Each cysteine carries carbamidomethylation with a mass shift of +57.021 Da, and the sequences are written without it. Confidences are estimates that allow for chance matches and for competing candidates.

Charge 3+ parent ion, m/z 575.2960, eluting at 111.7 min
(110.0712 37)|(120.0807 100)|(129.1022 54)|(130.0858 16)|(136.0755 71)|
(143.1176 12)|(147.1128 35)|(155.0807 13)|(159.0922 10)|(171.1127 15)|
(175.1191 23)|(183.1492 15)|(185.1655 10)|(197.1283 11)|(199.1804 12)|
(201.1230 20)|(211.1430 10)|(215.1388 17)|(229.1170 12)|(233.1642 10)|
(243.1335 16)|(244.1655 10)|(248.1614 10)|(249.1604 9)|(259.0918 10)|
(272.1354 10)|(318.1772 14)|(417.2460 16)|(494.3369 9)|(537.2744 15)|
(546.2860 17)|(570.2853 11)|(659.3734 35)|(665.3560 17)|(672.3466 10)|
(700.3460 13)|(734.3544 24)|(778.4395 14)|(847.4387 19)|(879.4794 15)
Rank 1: DKNSVFSVLDEEITK (90%)
Precursor mass error: -0.8 ppm
Explained intensity: 32%
Cleavages seen: 4 of 14
Protein match: Microtubule-actin cross-linking factor 1, isoforms 1/2/3/4 (Macf1, Q9QXZ0)
Residues: 1209-1223
Taxon: Mus musculus
Residues the ladder does not order: D1-V8, D10-I13
Annotation: 120.08 -> immonium F, 129.10 -> y1-H2O, 130.09 -> y1-NH3, 147.11 -> y1, 248.16 -> y2, 734.35 -> y6, 847.44 -> y7
Probably co-isolated: LPLAVVGSNTIIEVNGK, charge 3, m/z 575.34; its peaks: 211.14 -> b2, 318.18 -> y3, 417.25 -> y4, 494.34 -> b5, 546.29 -> y5, 659.37 -> y6

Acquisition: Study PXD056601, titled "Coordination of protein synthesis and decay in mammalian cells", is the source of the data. This one is from Mus musculus. Proteins were digested with trypsin. Spectra from Orbitrap Exploris 480, fragmentation method HCD.